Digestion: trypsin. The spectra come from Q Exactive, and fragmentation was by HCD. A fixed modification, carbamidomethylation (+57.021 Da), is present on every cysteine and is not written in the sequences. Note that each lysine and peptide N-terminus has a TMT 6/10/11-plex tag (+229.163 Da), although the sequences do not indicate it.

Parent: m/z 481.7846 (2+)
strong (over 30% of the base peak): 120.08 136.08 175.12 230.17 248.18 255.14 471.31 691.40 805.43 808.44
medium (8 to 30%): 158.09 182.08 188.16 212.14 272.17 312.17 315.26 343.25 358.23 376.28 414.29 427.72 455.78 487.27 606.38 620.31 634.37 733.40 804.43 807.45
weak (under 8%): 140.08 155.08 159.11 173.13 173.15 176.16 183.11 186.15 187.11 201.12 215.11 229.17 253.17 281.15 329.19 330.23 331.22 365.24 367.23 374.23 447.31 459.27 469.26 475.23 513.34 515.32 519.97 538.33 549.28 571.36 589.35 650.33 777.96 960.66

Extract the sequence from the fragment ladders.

A precursor at m/z 481.7846 with charge 2+ means a neutral mass of 961.555 Da.

The y series goes from the C-terminus, and its starting value is water plus a proton (19.018):
y1 175.12: +156.10 = R
y2 272.17: +97.05 = P
y3 329.19: +57.02 = G
y5 549.28: +220.09 = a gap consistent with G + Y
y6 620.31: +71.03 = A
Interval from the last y ion to the full peptide (MH+): 342.25 = L/I with the terminal +229.16

b series from the N-terminal end, starting value H+ (1.007):
b1 343.25: +342.24 = L/I with the terminal +229.16
b2 414.29: +71.04 = A
b3 471.31: +57.02 = G
b4 634.37: +163.06 = Y
b5 691.40: +57.03 = G
Subtract the last b ion from the whole peptide (MH+, less water): 253.15 = a gap consistent with P + R

We match the spectrum to LAGYGPR, calculated mass 961.555 Da. The mass differences alone cannot distinguish L from I.

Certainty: 0.99
Annotation:
136.08 imm(Y)
158.09 y1-NH3
175.12 y1
230.17 tag ion
255.14 y2-NH3
272.17 y2
312.17 y3-NH3
315.26 a1
329.19 y3
343.25 b1
414.29 b2
471.31 b3
475.23 y4-NH3
549.28 y5
606.38 a4
620.31 y6
634.37 b4
691.40 b5